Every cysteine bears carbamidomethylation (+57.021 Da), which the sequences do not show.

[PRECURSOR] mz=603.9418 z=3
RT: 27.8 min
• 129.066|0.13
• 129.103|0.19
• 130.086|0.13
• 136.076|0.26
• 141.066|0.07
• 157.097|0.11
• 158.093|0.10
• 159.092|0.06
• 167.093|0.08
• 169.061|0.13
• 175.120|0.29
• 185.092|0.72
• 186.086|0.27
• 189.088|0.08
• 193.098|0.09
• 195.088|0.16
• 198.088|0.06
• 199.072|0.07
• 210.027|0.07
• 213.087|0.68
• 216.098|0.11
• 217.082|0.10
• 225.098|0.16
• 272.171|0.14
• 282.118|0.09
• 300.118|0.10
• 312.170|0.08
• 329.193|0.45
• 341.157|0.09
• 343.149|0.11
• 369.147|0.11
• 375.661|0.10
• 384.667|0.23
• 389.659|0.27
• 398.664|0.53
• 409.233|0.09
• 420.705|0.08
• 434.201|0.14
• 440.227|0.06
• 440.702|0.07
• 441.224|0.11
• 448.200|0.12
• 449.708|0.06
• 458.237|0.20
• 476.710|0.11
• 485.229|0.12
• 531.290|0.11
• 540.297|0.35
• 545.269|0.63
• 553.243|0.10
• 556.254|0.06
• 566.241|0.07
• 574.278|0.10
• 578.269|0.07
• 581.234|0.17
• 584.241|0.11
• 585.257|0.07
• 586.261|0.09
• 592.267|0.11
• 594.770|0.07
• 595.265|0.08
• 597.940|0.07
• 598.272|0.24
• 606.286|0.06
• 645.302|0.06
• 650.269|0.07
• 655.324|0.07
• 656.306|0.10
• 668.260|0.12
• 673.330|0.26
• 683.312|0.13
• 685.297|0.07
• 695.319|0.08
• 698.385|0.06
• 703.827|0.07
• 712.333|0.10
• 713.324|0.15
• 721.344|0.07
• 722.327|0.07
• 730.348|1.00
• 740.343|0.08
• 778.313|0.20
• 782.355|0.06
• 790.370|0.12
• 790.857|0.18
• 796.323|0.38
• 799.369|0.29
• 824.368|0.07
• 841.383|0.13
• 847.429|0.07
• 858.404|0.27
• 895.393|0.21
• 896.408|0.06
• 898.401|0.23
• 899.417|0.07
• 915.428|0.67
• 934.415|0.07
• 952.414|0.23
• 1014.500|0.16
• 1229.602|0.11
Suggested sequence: (+26.02)-ADSSGHSQVGQGQSEGPR
Est. probability: 85%
Alternative assignments: none
Modified residues: an acetaldehyde adduct on the N-terminus | Theoretical neutral mass: 1808.8038 Da | Error: -0.1 ppm | Bonds covered: 15 of 17 | From protein: Filaggrin (FLG, P20930) | Position in protein: 2541-2558 | Species: Homo sapiens | Observed mass: 1808.804 Da
Peak annotations: 175.120 is y1, 272.171 is y2, 329.193 is y3, 458.237 is y4, 545.269 is y5, 673.330 is y6, 730.348 is y7, 858.404 is y8, 915.428 is y9, 1014.500 is y10, 1229.602 is y12, 712.333 is y14^2+, 799.369 is y16^2+, 213.087 is b2, 300.118 is b3, 581.234 is b6, 668.260 is b7, 796.323 is b8, 398.664 is b8^2+, 895.393 is b9, 448.200 is b9^2+, 952.414 is b10, 476.710 is b10^2+, 158.093 is y1-NH3, 312.170 is y3-NH3, 440.227 is y4-H2O, 655.324 is y6-H2O, 656.306 is y6-NH3, 713.324 is y7-NH3, 841.383 is y8-NH3, 420.705 is y8-H2O^2+, 898.401 is y9-NH3, 449.708 is y9-NH3^2+, 606.286 is y12-H2O^2+, 703.827 is y14-NH3^2+, 790.370 is y16-H2O^2+, 790.857 is y16-NH3^2+, 282.118 is b6-H2O^2+, 778.313 is b8-H2O, 389.659 is b8-H2O^2+, 934.415 is b10-H2O, 185.092 is a2, 597.940 is p-H2O^3+, 598.272 is p-NH3^3+, 129.103 is VG-CO internal, 157.097 is VG internal, 167.093 is GH-CO internal, 186.086 is GQ internal, 189.088 is SE-CO internal, 195.088 is GH internal, 198.088 is SQ-H2O internal, 199.072 is SE-H2O internal, 216.098 is SQ internal, 217.082 is SE internal, 225.098 is HS internal

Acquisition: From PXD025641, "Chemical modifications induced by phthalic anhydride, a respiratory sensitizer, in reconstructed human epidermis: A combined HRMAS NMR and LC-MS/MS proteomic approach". The sample was obtained from Homo sapiens. Proteins were proteolysed with trypsin. The instrument in this experiment was Q Exactive HF.